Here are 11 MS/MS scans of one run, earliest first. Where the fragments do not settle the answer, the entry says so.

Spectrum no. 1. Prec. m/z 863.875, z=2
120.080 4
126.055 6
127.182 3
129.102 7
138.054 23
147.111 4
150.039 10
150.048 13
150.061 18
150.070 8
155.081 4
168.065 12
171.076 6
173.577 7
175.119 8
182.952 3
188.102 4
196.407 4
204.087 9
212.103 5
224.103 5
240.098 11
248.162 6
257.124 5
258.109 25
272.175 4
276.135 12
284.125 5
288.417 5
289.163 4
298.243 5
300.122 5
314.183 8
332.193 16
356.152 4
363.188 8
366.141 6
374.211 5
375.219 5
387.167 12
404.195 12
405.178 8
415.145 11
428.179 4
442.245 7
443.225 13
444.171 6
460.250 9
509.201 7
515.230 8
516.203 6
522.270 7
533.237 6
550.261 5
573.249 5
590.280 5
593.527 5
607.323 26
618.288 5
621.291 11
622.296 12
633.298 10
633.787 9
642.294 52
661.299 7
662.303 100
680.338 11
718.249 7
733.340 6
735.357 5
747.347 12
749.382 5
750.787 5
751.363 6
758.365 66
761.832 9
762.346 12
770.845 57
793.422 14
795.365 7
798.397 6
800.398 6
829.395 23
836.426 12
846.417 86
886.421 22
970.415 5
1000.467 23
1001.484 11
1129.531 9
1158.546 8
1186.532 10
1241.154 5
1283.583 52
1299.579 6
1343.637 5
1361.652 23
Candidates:
1. GEP[+15.9949]GSPGENGAP[+15.9949]GQMGPR	possible, 40%
2. GEP[+15.9949]GSPGENGAPGQM[+15.9949]GPR	unlikely, 30%
Too few site-determining ions to place the modification firmly.
Ions assigned (top candidate): 175.119 [y1 +R], 272.175 [y2 +P], 758.365 [y7], 829.395 [y8 +A], 886.421 [y9 +G], 1000.467 [y10 +N], 1186.532 [y12 +GE], 1283.583 [y13 +P], 642.294 [y13++], 770.845 [y16++ +P[+15.9949]GS], 300.122 [b3 +GEP[+15.9949]], 444.171 [b5 +GS], 633.298 [y13-H2O++], 633.787 [y13-NH3++], 761.832 [y16-H2O++], 240.098 [internal P[+15.9949]GS-H2O], 258.109 [internal P[+15.9949]GS], 284.125 [internal PGE]

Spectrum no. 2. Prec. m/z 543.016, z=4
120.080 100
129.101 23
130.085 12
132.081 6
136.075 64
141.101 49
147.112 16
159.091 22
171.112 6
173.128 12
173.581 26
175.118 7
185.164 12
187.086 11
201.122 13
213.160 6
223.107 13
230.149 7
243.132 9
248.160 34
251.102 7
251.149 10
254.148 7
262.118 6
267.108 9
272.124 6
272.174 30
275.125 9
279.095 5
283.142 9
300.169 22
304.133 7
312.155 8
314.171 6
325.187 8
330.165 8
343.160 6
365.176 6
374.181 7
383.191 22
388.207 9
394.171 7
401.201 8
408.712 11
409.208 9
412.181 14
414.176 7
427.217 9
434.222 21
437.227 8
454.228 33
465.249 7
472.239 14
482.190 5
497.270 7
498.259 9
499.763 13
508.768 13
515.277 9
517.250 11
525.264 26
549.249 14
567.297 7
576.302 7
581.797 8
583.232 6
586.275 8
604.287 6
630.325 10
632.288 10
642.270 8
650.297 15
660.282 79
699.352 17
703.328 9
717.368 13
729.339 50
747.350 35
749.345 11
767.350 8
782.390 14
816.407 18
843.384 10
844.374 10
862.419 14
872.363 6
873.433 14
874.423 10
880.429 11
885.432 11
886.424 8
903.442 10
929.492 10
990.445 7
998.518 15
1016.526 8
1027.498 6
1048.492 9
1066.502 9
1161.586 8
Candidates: no peptide assigned

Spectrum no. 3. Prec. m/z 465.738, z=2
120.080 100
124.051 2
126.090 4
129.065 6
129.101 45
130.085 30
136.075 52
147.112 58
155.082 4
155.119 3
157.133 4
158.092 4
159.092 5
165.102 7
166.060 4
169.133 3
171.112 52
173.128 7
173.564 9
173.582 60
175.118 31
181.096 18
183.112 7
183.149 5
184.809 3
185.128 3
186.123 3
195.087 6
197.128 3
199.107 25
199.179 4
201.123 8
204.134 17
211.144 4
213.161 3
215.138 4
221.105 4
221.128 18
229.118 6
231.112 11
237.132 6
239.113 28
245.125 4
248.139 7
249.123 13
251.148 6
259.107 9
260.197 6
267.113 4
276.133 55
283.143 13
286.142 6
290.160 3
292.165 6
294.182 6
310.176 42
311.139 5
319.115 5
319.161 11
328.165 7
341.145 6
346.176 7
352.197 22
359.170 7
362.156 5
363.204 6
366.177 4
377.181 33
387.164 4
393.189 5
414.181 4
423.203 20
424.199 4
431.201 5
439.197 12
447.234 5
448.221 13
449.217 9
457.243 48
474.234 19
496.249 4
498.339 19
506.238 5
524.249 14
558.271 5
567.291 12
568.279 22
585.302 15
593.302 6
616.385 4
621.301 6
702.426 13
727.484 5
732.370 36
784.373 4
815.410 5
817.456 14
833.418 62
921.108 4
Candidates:
1. PTFQFYK	confident, 99%
Modifications: none
Monoisotopic mass: 929.4647 Da
Ions assigned: 147.112 [y1 +K], 310.176 [y2 +Y], 457.243 [y3 +F], 585.302 [y4 +Q], 732.370 [y5 +F], 833.418 [y6 +T], 199.107 [b2 +PT], 346.176 [b3 +F], 474.234 [b4 +Q], 621.301 [b5 +F], 129.101 [y1-H2O], 130.085 [y1-NH3], 292.165 [y2-H2O], 567.291 [y4-H2O], 568.279 [y4-NH3], 815.410 [y6-H2O], 181.096 [b2-H2O], 328.165 [b3-H2O], 171.112 [a2], 221.128 [internal TF-CO], 231.112 [internal TF-H2O], 248.139 [internal FQ-CO], 249.123 [internal TF], 276.133 [internal FQ], 283.143 [internal FY-CO], 311.139 [internal FY], 359.170 [internal TFQ-H2O], 377.181 [internal TFQ], 423.203 [internal FQF], 439.197 [internal QFY], 524.249 [internal TFQF], 120.080 [immonium F], 136.075 [immonium Y]

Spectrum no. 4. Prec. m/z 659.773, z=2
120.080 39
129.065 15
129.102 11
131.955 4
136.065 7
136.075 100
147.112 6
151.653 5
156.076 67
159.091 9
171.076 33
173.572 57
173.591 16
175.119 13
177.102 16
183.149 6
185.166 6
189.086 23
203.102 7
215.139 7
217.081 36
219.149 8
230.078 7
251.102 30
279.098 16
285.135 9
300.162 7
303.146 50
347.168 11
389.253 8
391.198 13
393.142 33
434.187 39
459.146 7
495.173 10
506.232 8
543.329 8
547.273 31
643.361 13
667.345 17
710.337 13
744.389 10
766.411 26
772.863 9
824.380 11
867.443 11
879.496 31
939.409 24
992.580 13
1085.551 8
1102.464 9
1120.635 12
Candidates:
1. TDYDNYIMFH	confident, 99%
Modifications: none
Monoisotopic mass: 1317.5336 Da
Ions assigned: 156.076 [y1 +H], 303.146 [y2 +F], 434.187 [y3 +M], 547.273 [y4 +I], 710.337 [y5 +Y], 824.380 [y6 +N], 939.409 [y7 +D], 1102.464 [y8 +Y], 217.081 [b2 +TD], 495.173 [b4 +YD], 285.135 [y2-H2O], 189.086 [a2], 230.078 [internal DN], 251.102 [internal DY-CO], 279.098 [internal DY], 391.198 [internal NYI], 393.142 [internal YDN], 120.080 [immonium F], 136.075 [immonium Y]

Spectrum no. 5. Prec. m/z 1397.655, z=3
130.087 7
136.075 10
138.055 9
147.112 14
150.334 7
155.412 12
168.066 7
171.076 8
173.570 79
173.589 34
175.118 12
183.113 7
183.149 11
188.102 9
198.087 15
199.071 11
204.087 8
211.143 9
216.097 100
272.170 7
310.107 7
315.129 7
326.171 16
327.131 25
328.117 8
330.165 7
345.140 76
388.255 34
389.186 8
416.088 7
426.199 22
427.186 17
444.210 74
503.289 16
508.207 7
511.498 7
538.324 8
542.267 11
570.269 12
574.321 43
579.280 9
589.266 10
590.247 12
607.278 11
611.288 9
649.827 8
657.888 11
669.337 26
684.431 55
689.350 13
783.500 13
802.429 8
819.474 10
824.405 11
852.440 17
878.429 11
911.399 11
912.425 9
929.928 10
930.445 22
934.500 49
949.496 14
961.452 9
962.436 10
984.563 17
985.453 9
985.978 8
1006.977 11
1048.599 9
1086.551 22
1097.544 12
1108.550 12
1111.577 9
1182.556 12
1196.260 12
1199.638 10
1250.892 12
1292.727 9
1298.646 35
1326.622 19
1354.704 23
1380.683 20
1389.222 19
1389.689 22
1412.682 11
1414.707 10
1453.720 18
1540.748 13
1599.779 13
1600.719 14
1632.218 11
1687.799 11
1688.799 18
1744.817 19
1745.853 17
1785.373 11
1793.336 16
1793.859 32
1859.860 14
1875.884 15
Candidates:
1. NTEVYPILSSALHDPQYFEQPDSFNPDHFLDAN[+0.9840]GALK	probable, 90%
Modifications: deamidation on N33
Monoisotopic mass: 4189.9545 Da
Ions assigned: 147.112 [y1 +K], 388.255 [y4 +GAL], 503.289 [y5 +N[+0.9840]], 574.321 [y6 +A], 689.350 [y7 +D], 802.429 [y8 +L], 949.496 [y9 +F], 1086.551 [y10 +H], 1298.646 [y12 +PD], 649.827 [y12++], 1412.682 [y13 +N], 929.928 [y17++], 1687.799 [y30++], 216.097 [b2 +NT], 345.140 [b3 +E], 444.210 [b4 +V], 607.278 [b5 +Y], 1540.748 [b14], 130.087 [y1-NH3], 985.453 [y18-NH3++], 198.087 [b2-H2O], 199.071 [b2-NH3], 327.131 [b3-H2O], 328.117 [b3-NH3], 426.199 [b4-H2O], 427.186 [b4-NH3], 589.266 [b5-H2O], 590.247 [b5-NH3], 188.102 [a2], 579.280 [a5], 315.129 [internal AN[+0.9840]GA], 330.165 [internal TEV], 136.075 [immonium Y]

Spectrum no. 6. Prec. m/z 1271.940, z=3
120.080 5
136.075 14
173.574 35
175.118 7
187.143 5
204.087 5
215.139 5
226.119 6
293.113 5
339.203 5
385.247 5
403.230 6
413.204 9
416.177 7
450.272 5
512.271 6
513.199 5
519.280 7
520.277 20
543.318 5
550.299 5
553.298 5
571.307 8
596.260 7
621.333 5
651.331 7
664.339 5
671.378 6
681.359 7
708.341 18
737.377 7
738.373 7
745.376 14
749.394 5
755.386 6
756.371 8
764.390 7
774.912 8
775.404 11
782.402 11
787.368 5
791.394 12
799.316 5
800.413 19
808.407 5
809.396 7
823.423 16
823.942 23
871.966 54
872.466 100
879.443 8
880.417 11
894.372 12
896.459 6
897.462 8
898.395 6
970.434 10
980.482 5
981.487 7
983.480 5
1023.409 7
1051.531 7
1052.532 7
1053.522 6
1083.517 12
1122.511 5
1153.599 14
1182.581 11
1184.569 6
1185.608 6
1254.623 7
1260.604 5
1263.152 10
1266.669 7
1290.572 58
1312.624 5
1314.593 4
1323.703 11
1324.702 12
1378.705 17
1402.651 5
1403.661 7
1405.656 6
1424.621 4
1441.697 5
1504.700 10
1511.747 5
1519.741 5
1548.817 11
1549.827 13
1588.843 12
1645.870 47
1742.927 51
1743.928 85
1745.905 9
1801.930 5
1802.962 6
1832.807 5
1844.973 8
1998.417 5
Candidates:
1. DITTVNFPPALASGGGYTMSSQLTLPAVEC[+45.9877]PEGESVK picked at isotope +1	probable, 90%
Modifications: methylthio (MMTS) blocking on C30
Monoisotopic mass: 3811.7995 Da
Ions assigned: 519.280 [y5], 745.376 [y7 +PE], 894.372 [y8 +C[+45.9877]], 1023.409 [y9 +E], 1290.572 [y12 +PAV], 1403.661 [y13 +L], 1504.700 [y14 +T], 809.396 [y15++ +L], 791.394 [b7], 1405.656 [y28-H2O++], 413.204 [b4-H2O], 512.271 [b5-H2O], 120.080 [immonium F], 136.075 [immonium Y]

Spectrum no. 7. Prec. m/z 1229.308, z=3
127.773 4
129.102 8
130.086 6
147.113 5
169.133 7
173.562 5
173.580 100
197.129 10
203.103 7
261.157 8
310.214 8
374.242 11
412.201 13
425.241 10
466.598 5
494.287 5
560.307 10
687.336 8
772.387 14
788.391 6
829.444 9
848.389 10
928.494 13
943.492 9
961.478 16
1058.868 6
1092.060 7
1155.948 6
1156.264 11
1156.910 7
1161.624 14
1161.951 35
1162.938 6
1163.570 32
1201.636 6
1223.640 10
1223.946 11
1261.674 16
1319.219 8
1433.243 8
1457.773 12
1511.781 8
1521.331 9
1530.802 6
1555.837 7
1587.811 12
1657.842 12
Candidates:
1. TTPVIDGHNDLPWQLLNLFNN[+0.9840]QLLRPDADLNK	unlikely, 25%
2. TTPVIDGHNDLPWQLLNLFN[+0.9840]NQLLRPDADLNK	unlikely, 20%
3. TTPVIDGHNDLPWQLLNLFNNQLLRPDADLNK picked at isotope +1	unlikely, 15%
4. TTPVIDGHNDLPWQLLN[+0.9840]LFNNQLLRPDADLNK	unlikely, 15%
Ions assigned (top candidate): 147.113 [y1 +K], 261.157 [y2 +N], 374.242 [y3 +L], 560.307 [y5 +AD], 772.387 [y7 +PD], 928.494 [y8 +R], 1511.781 [y13], 943.492 [y16++ +NLF], 1433.243 [y24++], 1587.811 [y27++ +DGH], 203.103 [b2 +TT], 1163.570 [b11], 1457.773 [b25++], 129.102 [y1-H2O], 130.086 [y1-NH3], 1223.640 [precursor-NH3+++], 310.214 [internal PVI], 412.201 [internal PWQ], 425.241 [internal PVID]

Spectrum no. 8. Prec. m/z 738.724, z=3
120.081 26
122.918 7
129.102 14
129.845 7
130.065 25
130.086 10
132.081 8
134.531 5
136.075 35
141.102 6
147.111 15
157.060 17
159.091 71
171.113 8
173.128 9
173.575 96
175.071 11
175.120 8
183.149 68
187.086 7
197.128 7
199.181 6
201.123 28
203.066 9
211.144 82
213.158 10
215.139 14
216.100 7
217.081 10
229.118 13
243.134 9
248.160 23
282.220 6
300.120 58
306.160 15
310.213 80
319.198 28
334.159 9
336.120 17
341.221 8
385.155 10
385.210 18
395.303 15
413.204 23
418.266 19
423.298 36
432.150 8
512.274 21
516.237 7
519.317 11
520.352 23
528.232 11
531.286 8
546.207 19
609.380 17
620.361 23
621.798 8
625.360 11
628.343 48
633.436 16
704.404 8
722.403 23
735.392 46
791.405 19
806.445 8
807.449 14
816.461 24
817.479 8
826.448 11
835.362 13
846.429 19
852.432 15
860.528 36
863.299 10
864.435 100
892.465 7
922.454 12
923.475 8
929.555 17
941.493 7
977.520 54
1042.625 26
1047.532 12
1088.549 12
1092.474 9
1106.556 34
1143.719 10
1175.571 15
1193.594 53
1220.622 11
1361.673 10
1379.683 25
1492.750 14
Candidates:
1. SDPIPLVIWSEIEDTTVATK	likely, 75%
Ions assigned: 147.111 [y1 +K], 248.160 [y2 +T], 319.198 [y3 +A], 418.266 [y4 +V], 519.317 [y5 +T], 620.361 [y6 +T], 735.392 [y7 +D], 864.435 [y8 +E], 977.520 [y9 +I], 1106.556 [y10 +E], 1193.594 [y11 +S], 1379.683 [y12 +W], 1492.750 [y13 +I], 203.066 [b2 +SD], 300.120 [b3 +P], 413.204 [b4 +I], 722.403 [b7 +PLV], 129.102 [y1-H2O], 130.086 [y1-NH3], 201.123 [y4-NH3++], 846.429 [y8-H2O], 1088.549 [y10-H2O], 1175.571 [y11-H2O], 1361.673 [y12-H2O], 892.465 [y16-H2O++], 704.404 [b7-H2O], 817.479 [b8-H2O], 175.071 [a2], 385.210 [a4], 310.213 [internal PLV], 423.298 [internal IPLV], 520.352 [internal PIPLV], 609.380 [internal PLVIW], 633.436 [internal PIPLVI], 159.091 [immonium W]

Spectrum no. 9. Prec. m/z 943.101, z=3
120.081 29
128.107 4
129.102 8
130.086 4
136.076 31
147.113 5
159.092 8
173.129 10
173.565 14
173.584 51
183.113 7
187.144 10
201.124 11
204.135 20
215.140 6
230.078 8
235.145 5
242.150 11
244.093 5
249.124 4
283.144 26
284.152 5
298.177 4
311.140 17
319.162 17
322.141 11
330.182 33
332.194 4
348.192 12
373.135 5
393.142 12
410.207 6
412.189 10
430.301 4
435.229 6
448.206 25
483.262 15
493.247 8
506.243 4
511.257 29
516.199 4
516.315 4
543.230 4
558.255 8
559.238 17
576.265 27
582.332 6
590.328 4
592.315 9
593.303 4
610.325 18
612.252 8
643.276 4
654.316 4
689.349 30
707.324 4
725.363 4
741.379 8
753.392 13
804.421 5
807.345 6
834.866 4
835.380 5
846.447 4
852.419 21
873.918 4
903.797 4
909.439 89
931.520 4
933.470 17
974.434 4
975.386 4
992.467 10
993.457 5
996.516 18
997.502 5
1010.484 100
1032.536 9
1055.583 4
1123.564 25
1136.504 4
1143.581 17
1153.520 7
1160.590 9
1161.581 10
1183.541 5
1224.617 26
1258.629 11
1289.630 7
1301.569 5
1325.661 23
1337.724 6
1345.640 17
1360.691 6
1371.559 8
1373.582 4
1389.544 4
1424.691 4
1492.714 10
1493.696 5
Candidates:
1. VTFYVNEN[+0.9840]GQC[+45.9877]SLTTITGYLQEDGK	likely, 70%
2. VTFYVN[+0.9840]ENGQC[+45.9877]SLTTITGYLQEDGK	unlikely, 20%
Too few site-determining ions to place the modification firmly.
Ions assigned (top candidate): 147.113 [y1 +K], 204.135 [y2 +G], 319.162 [y3 +D], 448.206 [y4 +E], 576.265 [y5 +Q], 689.349 [y6 +L], 852.419 [y7 +Y], 909.439 [y8 +G], 1010.484 [y9 +T], 1123.564 [y10 +I], 1224.617 [y11 +T], 1325.661 [y12 +T], 201.124 [b2 +VT], 348.192 [b3 +F], 511.257 [b4 +Y], 610.325 [b5 +V], 1153.520 [b10], 1389.544 [b12 +C[+45.9877]S], 129.102 [y1-H2O], 130.086 [y1-NH3], 558.255 [y5-H2O], 559.238 [y5-NH3], 835.380 [y7-NH3], 992.467 [y9-H2O], 993.457 [y9-NH3], 183.113 [b2-H2O], 330.182 [b3-H2O], 493.247 [b4-H2O], 592.315 [b5-H2O], 173.129 [a2], 483.262 [a4], 582.332 [a5], 187.144 [internal LT-CO], 215.140 [internal LT], 242.150 [internal LQ], 244.093 [internal NE], 249.124 [internal TF], 283.144 [internal FY-CO], 311.140 [internal FY], 322.141 [internal TGY], 373.135 [internal QED], 410.207 [internal FYV], 412.189 [internal TFY], 120.081 [immonium F], 136.076 [immonium Y]

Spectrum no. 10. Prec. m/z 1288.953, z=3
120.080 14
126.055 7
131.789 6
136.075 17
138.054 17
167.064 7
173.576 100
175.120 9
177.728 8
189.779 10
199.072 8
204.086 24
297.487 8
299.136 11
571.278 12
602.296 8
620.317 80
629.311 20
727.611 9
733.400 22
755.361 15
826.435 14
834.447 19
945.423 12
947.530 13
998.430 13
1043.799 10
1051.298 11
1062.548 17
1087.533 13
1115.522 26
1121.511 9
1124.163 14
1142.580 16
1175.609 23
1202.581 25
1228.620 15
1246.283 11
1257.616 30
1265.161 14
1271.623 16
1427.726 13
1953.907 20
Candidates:
1. SYNDLNQYPVFPWVITNYESEELDLTLPSNFR picked at isotope +1	possible, 60%
Ions assigned: 175.120 [y1 +R], 620.317 [y5], 733.400 [y6 +L], 834.447 [y7 +T], 947.530 [y8 +L], 1062.548 [y9 +D], 998.430 [b8], 602.296 [y5-H2O], 299.136 [internal PSN], 120.080 [immonium F], 136.075 [immonium Y]

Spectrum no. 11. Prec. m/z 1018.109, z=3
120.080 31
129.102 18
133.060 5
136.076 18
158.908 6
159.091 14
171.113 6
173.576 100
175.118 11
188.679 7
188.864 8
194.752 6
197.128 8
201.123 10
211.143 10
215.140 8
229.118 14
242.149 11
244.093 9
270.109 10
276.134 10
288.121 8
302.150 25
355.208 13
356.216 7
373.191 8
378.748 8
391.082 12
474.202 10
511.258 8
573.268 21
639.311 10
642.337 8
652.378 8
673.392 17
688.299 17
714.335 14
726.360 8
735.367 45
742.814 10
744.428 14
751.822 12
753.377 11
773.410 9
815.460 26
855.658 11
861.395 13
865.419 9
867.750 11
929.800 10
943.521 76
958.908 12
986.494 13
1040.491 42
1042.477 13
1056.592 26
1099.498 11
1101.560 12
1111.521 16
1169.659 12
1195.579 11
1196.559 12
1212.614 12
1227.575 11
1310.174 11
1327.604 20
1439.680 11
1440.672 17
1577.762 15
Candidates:
1. QVEVDC[+45.9877]QQC[+45.9877]MLEILDTAGTEQFTAMR picked at isotope +1	possible, 60%
Ions assigned: 175.118 [y1 +R], 753.377 [y6], 1040.491 [y9 +GTE], 1111.521 [y10 +A], 1327.604 [y12 +DT], 1440.672 [y13 +L], 735.367 [y6-H2O], 120.080 [immonium F]

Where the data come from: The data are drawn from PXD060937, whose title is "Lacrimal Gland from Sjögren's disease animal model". The sample was obtained from Mus musculus. Lacrimal glands lysed in 8 M urea buffer, sonicated; 200 µg protein digested with trypsin/Lys-C on S-Trap; nanoLC (C18, 120 min gradient) on Orbitrap Fusion, DDA top-20 HCD, label-free quantitation. Enzymatic digestion was performed using trypsin. Fragmentation: HCD; instrument: Orbitrap Fusion ETD.